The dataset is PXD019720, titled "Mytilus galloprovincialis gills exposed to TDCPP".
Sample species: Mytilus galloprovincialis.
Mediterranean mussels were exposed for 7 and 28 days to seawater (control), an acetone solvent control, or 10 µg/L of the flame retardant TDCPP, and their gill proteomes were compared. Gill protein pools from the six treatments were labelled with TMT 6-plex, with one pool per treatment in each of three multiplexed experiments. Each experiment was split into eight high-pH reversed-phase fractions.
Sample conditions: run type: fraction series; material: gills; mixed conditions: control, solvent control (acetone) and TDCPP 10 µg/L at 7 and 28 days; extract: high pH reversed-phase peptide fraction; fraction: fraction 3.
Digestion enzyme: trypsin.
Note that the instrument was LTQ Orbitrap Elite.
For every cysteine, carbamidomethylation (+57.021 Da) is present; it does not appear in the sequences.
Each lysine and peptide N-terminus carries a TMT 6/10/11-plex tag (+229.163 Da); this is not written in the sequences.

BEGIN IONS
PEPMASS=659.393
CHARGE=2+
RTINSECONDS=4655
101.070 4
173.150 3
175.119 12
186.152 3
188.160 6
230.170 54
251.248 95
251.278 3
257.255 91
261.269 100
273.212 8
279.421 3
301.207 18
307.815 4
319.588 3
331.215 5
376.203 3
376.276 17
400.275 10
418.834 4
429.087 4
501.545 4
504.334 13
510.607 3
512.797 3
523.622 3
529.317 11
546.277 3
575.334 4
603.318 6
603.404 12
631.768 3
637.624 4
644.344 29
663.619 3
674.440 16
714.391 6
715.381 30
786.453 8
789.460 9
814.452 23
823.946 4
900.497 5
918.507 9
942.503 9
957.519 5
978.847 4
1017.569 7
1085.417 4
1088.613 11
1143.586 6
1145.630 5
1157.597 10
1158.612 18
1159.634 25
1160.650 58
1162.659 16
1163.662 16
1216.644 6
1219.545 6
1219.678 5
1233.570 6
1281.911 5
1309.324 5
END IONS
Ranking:
- AVEDAVQK: 99%
Theoretical neutral mass: 1316.7706 Da; Protein: Hydroxysteroid dehydrogenase-like protein 2 (MGAL_10B011465, A0A8B6BVE0); Order taken from the database: none
Peak assignments: immonium Q = 101.070 | whole tag = 230.170 | a1 = 273.212 | b1 = 301.207 | y1 = 376.276 | b2 = 400.275 | y2 = 504.334 | b3 = 529.317 | y3 = 603.404 | b4 = 644.344 | y4 = 674.440 | b5 = 715.381 | a6 = 786.453 | y5 = 789.460 | b6 = 814.452 | y6-18 = 900.497 | y6 = 918.507 | b7 = 942.503 | y7 = 1017.569